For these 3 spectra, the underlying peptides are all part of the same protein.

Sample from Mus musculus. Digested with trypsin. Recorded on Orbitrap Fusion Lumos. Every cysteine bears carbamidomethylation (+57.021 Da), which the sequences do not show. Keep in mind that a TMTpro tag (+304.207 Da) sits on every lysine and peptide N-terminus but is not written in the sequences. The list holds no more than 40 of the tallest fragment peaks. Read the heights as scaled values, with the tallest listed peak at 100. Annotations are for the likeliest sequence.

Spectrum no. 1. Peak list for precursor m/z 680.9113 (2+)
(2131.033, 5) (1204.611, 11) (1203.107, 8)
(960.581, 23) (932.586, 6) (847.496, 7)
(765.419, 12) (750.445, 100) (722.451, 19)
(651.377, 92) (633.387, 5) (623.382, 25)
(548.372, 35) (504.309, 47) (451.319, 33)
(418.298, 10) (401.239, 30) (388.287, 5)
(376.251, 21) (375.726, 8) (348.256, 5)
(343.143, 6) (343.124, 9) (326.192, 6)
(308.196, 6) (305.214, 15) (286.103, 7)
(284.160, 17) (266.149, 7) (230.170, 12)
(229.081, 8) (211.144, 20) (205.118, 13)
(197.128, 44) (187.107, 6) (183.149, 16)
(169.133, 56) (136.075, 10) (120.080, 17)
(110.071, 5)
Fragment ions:
| m/z | ion |
|---|---|
| 205.118 | y2 +SV |
| 401.239 | y4 +PV |
| 376.251 | b1 +A |
| 504.309 | b2 +Q |
| 651.377 | b3 +F |
| 750.445 | b4 +V |
| 847.496 | b5 +P |
| 960.581 | b6 +L |
| 187.107 | y2-H2O |
| 348.256 | a1 |
| 623.382 | a3 |
| 722.451 | a4 |
| 932.586 | a6 |
| 169.133 | internal VP-CO |
| 183.149 | internal PL-CO |
| 197.128 | internal VP |
| 211.144 | internal PL |
| 266.149 | internal PVS-H2O |
| 284.160 | internal PVS |
| 308.196 | internal PLP |
| 120.080 | immonium F |
| 305.214 | intact tag |
Candidate sequences:
  AQFVPLPVSV, very strong

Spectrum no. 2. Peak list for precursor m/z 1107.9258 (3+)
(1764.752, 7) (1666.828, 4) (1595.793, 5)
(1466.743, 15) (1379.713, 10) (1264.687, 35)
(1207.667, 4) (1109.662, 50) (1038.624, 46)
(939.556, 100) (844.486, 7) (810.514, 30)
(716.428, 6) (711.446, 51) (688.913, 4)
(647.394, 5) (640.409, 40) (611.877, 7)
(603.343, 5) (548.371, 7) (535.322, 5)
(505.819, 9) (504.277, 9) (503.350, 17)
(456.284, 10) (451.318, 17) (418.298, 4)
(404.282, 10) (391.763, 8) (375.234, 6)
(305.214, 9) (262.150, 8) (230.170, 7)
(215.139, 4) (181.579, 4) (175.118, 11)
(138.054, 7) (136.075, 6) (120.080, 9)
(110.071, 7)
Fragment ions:
| m/z | ion |
|---|---|
| 175.118 | y1 +R |
| 262.150 | y2 +S |
| 375.234 | y3 +I |
| 504.277 | y4 +E |
| 603.343 | y5 +V |
| 716.428 | y6 +L |
| 844.486 | y7 +Q |
| 1207.667 | y10 +SYL |
| 1264.687 | y11 +G |
| 1379.713 | y12 +N(deam) |
| 1466.743 | y13 +S |
| 1595.793 | y14 +E |
| 1666.828 | y15 +A |
| 404.282 | b1 +V |
| 503.350 | b2 +V |
| 640.409 | b3 +H |
| 711.446 | b4 +A |
| 810.514 | b5 +V |
| 939.556 | b6 +E |
| 1038.624 | b7 +V |
| 1109.662 | b8 +A |
| 611.877 | b9²⁺ +L |
| 647.394 | b10²⁺ +A |
| 688.913 | b11-H2O²⁺ |
| 110.071 | immonium H |
| 120.080 | immonium F |
| 136.075 | immonium Y |
| 305.214 | intact tag |
Candidate sequences:
  VVHAVEVALATFNAESN(deam)GSYLQLVEISR, very strong

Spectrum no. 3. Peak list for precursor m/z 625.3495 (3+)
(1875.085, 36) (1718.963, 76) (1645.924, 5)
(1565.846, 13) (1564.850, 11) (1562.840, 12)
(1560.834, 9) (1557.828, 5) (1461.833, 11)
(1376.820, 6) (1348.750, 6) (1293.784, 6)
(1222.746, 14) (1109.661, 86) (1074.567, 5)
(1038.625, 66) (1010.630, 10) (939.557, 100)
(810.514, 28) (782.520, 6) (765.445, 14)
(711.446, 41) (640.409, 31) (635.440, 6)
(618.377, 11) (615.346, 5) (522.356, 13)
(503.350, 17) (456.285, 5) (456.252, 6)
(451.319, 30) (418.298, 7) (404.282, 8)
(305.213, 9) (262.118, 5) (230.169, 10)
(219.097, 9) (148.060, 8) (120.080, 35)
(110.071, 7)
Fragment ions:
| m/z | ion |
|---|---|
| 148.060 | y1 +E |
| 219.097 | y2 +A |
| 404.282 | b1 +V |
| 503.350 | b2 +V |
| 640.409 | b3 +H |
| 711.446 | b4 +A |
| 810.514 | b5 +V |
| 939.557 | b6 +E |
| 1038.625 | b7 +V |
| 1109.661 | b8 +A |
| 1222.746 | b9 +L |
| 1293.784 | b10 +A |
| 1376.820 | b11-H2O |
| 782.520 | a5 |
| 1010.630 | a7 |
| 262.118 | internal FN |
| 110.071 | immonium H |
| 120.080 | immonium F |
| 305.213 | intact tag |
Candidate sequences:
  VVHAVEVALATFNAE, very strong

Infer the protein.
Alpha-2-HS-glycoprotein (AHSG, P12763, Bos taurus).

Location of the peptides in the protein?
VVHAVEVALATFNAE (160-174), VVHAVEVALATFNAESNGSYLQLVEISR (160-187), AQFVPLPVSV (188-197).

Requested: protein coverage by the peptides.
38/359 residues (11%).